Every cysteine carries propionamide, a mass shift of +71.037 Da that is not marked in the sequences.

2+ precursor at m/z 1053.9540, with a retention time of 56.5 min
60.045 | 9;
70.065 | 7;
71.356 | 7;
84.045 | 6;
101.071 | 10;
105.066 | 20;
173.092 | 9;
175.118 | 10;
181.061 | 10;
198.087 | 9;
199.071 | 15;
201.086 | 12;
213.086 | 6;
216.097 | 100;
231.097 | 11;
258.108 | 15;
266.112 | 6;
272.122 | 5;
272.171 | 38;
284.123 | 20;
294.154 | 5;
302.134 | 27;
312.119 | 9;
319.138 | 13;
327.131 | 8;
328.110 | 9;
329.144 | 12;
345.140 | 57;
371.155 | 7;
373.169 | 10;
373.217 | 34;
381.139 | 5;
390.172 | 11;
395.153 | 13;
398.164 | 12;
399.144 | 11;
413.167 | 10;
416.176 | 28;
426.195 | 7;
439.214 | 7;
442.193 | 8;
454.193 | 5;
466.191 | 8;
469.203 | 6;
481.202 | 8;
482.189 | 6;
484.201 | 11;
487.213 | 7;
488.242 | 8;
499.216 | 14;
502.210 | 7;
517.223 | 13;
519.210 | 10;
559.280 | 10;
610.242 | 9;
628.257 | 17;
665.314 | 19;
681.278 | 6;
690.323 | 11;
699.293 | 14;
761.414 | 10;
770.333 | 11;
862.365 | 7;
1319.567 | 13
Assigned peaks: y1 +R (175.118), y2 +P (272.171), y3 +T (373.217), y4 +D (488.242), y5 +A (559.280), y6 +M (690.323), y8 +GD (862.365), y12 (1319.567), b2 +SQ (216.097), b3 +E (345.140), b4 +A (416.176), b5 +T (517.223), b2-H2O (198.087), b2-NH3 (199.071), b3-H2O (327.131), b3-NH3 (328.110), b4-H2O (398.164), b5-H2O (499.216), b6-H2O (628.257), b7-H2O (699.293), b8-H2O (770.333), a1 (60.045), internal AT (173.092), internal EA (201.086), internal TE-H2O (213.086), internal TE (231.097), internal QE (258.108), internal EAA (272.122), internal EAT-H2O (284.123), internal EAT (302.134), internal QEA (329.144), internal ATEA (373.169), immonium P (70.065), immonium E-H2O (84.045), immonium Q (101.071)
Best hit: SQEATEAAPSCVGDMADTPR
Confidence: confident, 99%
Not ruled out: none
PTMs: only the fixed ones; Formula: C83H135N25O35S2; Bonds covered: 12 of 19; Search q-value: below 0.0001; Protein: Septin-9 (SEPTIN9, Q9UHD8); Residues: 238-257; Organism: Homo sapiens; Neutral mass: 2105.893 Da; Stretches of unproven order: S1-Q2, E6-A8, P9-V12, G13-D14

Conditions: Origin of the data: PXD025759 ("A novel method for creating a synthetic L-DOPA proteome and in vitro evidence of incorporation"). Species sampled: Homo sapiens. Conditions of this sample: strain: SH-SY5Y; material: cell lysate tryptic digest (pooled, untreated cells); treatment: none (unconverted control digest); dose: none. Peptides were generated by digestion with trypsin. Source instrument: Q Exactive.